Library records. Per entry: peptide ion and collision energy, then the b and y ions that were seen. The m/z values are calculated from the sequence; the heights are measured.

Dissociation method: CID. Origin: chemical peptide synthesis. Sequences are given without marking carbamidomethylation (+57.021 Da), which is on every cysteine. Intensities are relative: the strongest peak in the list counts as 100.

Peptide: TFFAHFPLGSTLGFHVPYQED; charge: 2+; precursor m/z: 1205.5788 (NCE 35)
1943.93; 3 [y17] | 1856.95; 1 [b17] |
1806.87; 21 [y16] | 1759.90; 100 [b16] |
1660.83; 76 [b15] | 1659.80; 81 [y15] |
1562.75; 3 [y14] | 1523.77; 16 [b14] |
1449.66; 12 [y13] | 1392.64; 4 [y12] |
1376.70; 4 [b13] | 1319.68; 7 [b12] |
1305.61; 4 [y11] | 1206.59; 1 [b11] |
1105.55; 2 [b10] | 1091.48; 12 [y9] |
1074.54; 9 [b19²⁺] | 1034.46; 2 [y8] |
1018.51; 4 [b9] | 1010.51; 13 [b18²⁺] |
961.49; 7 [b8] | 928.98; 2 [b17²⁺] |
903.94; 2 [y16²⁺] | 887.39; 11 [y7] |
880.45; 9 [b16²⁺] | 848.41; 1 [b7] |
830.92; 6 [b15²⁺] | 762.39; 1 [b14²⁺] |
751.36; 48 [b6] | 750.33; 10 [y6] |
725.34; 1 [y13²⁺] | 660.34; 1 [b12²⁺] |
651.26; 60 [y5] | 604.29; 12 [b5] |
602.79; 1 [y10²⁺] | 554.21; 3 [y4] |
553.28; 1 [b10²⁺] | 467.23; 1 [b4] |
396.19; 1 [b3] | 391.15; 1 [y3]

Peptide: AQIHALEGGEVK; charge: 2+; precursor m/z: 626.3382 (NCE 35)
1105.56; 22 [b11] | 1052.57; 39 [y10] |
1006.50; 55 [b10] | 939.49; 100 [y9] |
877.45; 5 [b9] | 820.43; 4 [b8] |
802.43; 97 [y8] | 763.41; 30 [b7] |
731.39; 58 [y7] | 634.37; 10 [b6] |
618.31; 82 [y6] | 590.82; 2 [y11²⁺] |
553.29; 1 [b11²⁺] | 526.79; 76 [y10²⁺] |
521.28; 33 [b5] | 503.75; 4 [b10²⁺] |
489.27; 38 [y5] | 470.25; 77 [y9²⁺] |
450.25; 27 [b4] | 439.23; 1 [b9²⁺] |
432.25; 5 [y4] | 401.72; 1 [y8²⁺] |
382.21; 1 [b7²⁺] | 375.22; 1 [y3] |
366.20; 1 [y7²⁺] | 313.19; 8 [b3] |
246.18; 22 [y2] | 200.10; 19 [b2]

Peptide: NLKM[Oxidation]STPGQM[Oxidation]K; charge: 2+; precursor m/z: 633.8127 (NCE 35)
1152.58; 1 [y10] | 1120.51; 12 [b10] |
1039.49; 17 [y9] | 973.48; 7 [b9] |
911.40; 53 [y8] | 845.42; 4 [b8] |
788.40; 4 [b7] | 764.36; 35 [y7] |
691.34; 32 [b6] | 677.33; 14 [y6] |
590.30; 26 [b5] | 576.28; 100 [y5] |
560.76; 14 [b10²⁺] | 520.25; 90 [y9²⁺] |
503.26; 23 [b4] | 487.24; 9 [b9²⁺] |
479.23; 11 [y4] | 456.20; 8 [y8²⁺] |
423.21; 5 [b8²⁺] | 422.21; 4 [y3] |
356.23; 14 [b3] | 346.18; 2 [b6²⁺] |
339.17; 16 [y6²⁺] | 294.15; 9 [y2] |
228.13; 5 [b2]

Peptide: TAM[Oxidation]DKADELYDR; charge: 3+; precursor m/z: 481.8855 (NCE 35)
1124.52; 1 [y9] | 1009.49; 1 [y8] |
991.44; 1 [b9] | 881.40; 1 [y7] |
878.36; 7 [b8] | 810.36; 1 [y6] |
749.31; 2 [b7] | 695.34; 4 [y5] |
671.80; 11 [y11²⁺] | 636.28; 100 [y10²⁺] |
635.27; 2 [b11²⁺] | 634.29; 1 [b6] |
577.76; 2 [b10²⁺] | 566.29; 9 [y4] |
563.25; 13 [b5] | 562.76; 13 [y9²⁺] |
505.25; 1 [y8²⁺] | 496.22; 8 [b9²⁺] |
453.21; 32 [y3] | 441.20; 1 [y7²⁺] |
439.68; 5 [b8²⁺] | 435.15; 1 [b4] |
405.69; 1 [y6²⁺] | 375.16; 6 [b7²⁺] |
348.17; 2 [y5²⁺] | 320.13; 1 [b3] |
317.65; 1 [b6²⁺] | 290.15; 5 [y2] |
283.65; 3 [y4²⁺] | 282.13; 1 [b5²⁺] |
227.11; 2 [y3²⁺] | 175.12; 2 [y1] |
173.09; 7 [b2]

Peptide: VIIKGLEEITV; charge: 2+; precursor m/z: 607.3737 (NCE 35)
1114.67; 1 [y10] | 1096.66; 4 [b10] |
1001.59; 8 [y9] | 995.61; 54 [b9] |
888.50; 2 [y8] | 882.53; 17 [b8] |
760.41; 3 [y7] | 753.49; 10 [b7] |
703.39; 1 [y6] | 624.44; 8 [b6] |
590.30; 5 [y5] | 548.83; 100 [b10²⁺] |
511.36; 1 [b5] | 501.30; 1 [y9²⁺] |
498.31; 17 [b9²⁺] | 461.26; 4 [y4] |
454.34; 4 [b4] | 441.77; 3 [b8²⁺] |
377.25; 1 [b7²⁺] | 332.22; 2 [y3] |
326.24; 5 [b3] | 312.73; 1 [b6²⁺] |
256.18; 1 [b5²⁺] | 219.13; 15 [y2] |
213.16; 4 [b2]

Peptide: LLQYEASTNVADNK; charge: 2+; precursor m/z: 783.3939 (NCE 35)
1419.68; 10 [b13] | 1339.61; 8 [y12] |
1305.63; 27 [b12] | 1211.55; 73 [y11] |
1190.61; 48 [b11] | 1119.57; 72 [b10] |
1048.49; 55 [y10] | 1020.50; 14 [b9] |
919.45; 96 [y9] | 906.46; 19 [b8] |
848.41; 100 [y8] | 805.41; 18 [b7] |
761.38; 51 [y7] | 726.85; 11 [y13²⁺] |
718.38; 75 [b6] | 670.31; 82 [y12²⁺] |
660.33; 73 [y6] | 647.34; 42 [b5] |
606.28; 1 [y11²⁺] | 546.29; 28 [y5] |
524.75; 2 [y10²⁺] | 518.30; 21 [b4] |
460.23; 1 [y9²⁺] | 447.22; 71 [y4] |
381.19; 1 [y7²⁺] | 376.18; 45 [y3] |
355.23; 29 [b3] | 261.16; 25 [y2] |
227.18; 2 [b2]